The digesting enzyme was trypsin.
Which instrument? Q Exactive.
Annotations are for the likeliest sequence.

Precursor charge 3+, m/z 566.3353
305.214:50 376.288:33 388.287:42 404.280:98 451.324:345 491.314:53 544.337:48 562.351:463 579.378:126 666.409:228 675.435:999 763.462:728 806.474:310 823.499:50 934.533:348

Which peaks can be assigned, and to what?
451.324 y1 +K(+304.21)
579.378 y2 +Q
666.409 y3 +S
763.462 y4 +P
404.280 b1 +(+304.21)-V
491.314 b2 +S
562.351 b3 +A
675.435 b4 +L
806.474 b5 +M
934.533 b6 +Q
544.337 b3-H2O
376.288 a1
305.214 intact tag

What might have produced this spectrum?
1. (+304.21)-VSALMQPSQK(+304.21) (prob. 0.99)